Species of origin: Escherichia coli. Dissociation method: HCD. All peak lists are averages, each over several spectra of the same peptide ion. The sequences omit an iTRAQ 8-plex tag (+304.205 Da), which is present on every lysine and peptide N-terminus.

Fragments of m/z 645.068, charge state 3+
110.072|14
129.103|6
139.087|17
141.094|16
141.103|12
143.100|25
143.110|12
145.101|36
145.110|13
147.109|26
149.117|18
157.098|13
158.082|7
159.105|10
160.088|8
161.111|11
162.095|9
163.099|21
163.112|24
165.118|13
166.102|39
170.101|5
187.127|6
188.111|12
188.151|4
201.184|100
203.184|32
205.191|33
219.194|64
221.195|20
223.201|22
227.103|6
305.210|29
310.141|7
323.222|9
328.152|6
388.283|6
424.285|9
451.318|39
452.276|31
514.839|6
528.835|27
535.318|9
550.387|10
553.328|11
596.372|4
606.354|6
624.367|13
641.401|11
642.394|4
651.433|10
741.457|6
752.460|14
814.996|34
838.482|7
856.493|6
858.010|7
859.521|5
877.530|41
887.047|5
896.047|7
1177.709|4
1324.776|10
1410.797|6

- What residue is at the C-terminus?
  Lysine [K].

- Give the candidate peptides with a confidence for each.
  FTAKPETVK (99%)

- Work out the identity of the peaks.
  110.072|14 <?>
129.103|6 <?>
139.087|17 <?>
141.094|16 <?>
141.103|12 <?>
143.100|25 <?>
143.110|12 <?>
145.101|36 <?>
145.110|13 <?>
147.109|26 <?>
149.117|18 <?>
157.098|13 <?>
158.082|7 <?>
159.105|10 <?>
160.088|8 <?>
161.111|11 <?>
162.095|9 <?>
163.099|21 <?>
163.112|24 <?>
165.118|13 <?>
166.102|39 <?>
170.101|5 <?>
187.127|6 <?>
188.111|12 <?>
188.151|4 <?>
201.184|100 <?>
203.184|32 <?>
205.191|33 <?>
219.194|64 <?>
221.195|20 <?>
223.201|22 <?>
227.103|6 <?>
305.210|29 <cleaved tag>
310.141|7 <int PET-H2O>
323.222|9 <?>
328.152|6 <int PET>
388.283|6 <?>
424.285|9 <a1+>
451.318|39 <y1+>
452.276|31 <b1+>
514.839|6 <?>
528.835|27 <b4++>
535.318|9 <b2-H2O+>
550.387|10 <y2+>
553.328|11 <b2+>
596.372|4 <a3+>
606.354|6 <b3-H2O+>
624.367|13 <b3+>
641.401|11 <?>
642.394|4 <?>
651.433|10 <y3+>
741.457|6 <y8++>
752.460|14 <?>
814.996|34 <?>
838.482|7 <?>
856.493|6 <?>
858.010|7 <?>
859.521|5 <y5-H2O+>
877.530|41 <y5+>
887.047|5 <?>
896.047|7 <?>
1177.709|4 <?>
1324.776|10 <?>
1410.797|6 <?>

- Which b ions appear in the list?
  b1, b2, b3 and b4.